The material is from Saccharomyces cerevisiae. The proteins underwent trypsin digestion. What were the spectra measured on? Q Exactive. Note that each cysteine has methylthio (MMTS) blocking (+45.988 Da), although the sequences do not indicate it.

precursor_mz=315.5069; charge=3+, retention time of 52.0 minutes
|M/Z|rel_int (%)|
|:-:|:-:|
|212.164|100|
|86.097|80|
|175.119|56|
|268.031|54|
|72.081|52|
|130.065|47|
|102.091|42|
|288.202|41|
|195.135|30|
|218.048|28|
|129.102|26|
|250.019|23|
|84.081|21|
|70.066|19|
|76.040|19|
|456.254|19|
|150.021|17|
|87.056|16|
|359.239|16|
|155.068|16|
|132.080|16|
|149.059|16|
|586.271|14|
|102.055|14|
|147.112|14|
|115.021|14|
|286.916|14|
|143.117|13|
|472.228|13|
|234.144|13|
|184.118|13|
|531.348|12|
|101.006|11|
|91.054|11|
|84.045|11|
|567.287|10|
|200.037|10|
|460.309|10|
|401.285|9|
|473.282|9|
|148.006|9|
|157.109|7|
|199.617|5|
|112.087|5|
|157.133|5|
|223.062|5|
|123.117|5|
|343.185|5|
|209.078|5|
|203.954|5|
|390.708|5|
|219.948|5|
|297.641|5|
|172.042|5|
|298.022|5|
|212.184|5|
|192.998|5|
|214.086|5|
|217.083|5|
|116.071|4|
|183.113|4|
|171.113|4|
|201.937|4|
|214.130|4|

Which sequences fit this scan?
1. RWENALR [0.99]

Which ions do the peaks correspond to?
Imm-L/I at 86.097 | y1 at 175.119 | y2 at 288.202 | y4-17 at 456.254 | Imm-N at 87.056 | y3 at 359.239 | b4 at 586.271 | Imm-E at 102.055 | b3 at 472.228 | Imm-E-18 at 84.045 | y4 at 473.282 | y1-18 at 157.109 | Imm-R-17 at 112.087 | b2 at 343.185

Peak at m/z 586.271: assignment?
For m/z 586.271, the assignment is b4: the first 4 residues (RWEN), charge 1+.

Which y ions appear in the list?
y1, y2, y3 and y4.

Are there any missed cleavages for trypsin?
Missed cleavage count: 1; located after R1.